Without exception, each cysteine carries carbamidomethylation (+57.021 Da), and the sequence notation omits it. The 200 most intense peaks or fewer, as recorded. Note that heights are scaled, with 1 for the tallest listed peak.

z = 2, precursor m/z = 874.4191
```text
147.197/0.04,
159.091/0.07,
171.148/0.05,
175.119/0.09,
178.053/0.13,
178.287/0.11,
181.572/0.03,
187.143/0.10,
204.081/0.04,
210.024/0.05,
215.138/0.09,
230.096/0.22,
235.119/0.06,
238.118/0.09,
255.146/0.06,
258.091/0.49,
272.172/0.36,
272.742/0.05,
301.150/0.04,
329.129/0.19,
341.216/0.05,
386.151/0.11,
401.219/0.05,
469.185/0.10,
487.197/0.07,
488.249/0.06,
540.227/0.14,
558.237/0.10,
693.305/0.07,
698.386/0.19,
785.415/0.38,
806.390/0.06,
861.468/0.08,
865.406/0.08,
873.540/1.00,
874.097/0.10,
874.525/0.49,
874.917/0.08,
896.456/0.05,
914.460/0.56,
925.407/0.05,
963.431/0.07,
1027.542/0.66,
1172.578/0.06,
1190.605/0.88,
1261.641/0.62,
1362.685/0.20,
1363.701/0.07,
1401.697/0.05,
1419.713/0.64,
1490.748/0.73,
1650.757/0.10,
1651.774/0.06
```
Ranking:
1) PCAGTAYLESPLSEPR | firm
PTMs: only the fixed ones | Molecular formula: C75H118N20O26S | Mass error: -0.6 ppm | Matched intensity: 69% | Protein: Small ribosomal subunit protein uS17m (Mrps17, Q9CQE3) | Protein's organism: Mus musculus | Neutral mass: 1746.824 Da | Order taken from the database: P1-C2, P11-L12
Ions assigned:
175.119	y1
230.096	a2
255.146	y2-NH3
258.091	b2
272.172	y2
301.150	int. AGTA
329.129	b3
386.151	b4
401.219	y3
469.185	b5-H2O
487.197	b5
488.249	y4
540.227	b6-H2O
558.237	b6
698.386	y6
785.415	y7
865.406	prec-H2O^2
896.456	y8-H2O
914.460	y8
963.431	b9
1027.542	y9
1190.605	y10
1261.641	y11
1362.685	y12
1401.697	y13-H2O
1419.713	y13
1490.748	y14

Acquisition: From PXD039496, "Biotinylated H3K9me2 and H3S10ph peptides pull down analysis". Sample from Mus musculus. Sample conditions: strain: EGFP-SSC cell line; material: spermatogonial stem cell lysate; time: 48 h differentiation co-culture; extract: biotin-streptavidin peptide pull-down, on-bead digest. Protein cleavage by trypsin. Mass spectrometer: Orbitrap Fusion Lumos. The software merged each recognised isotope cluster into one peak at charge 1.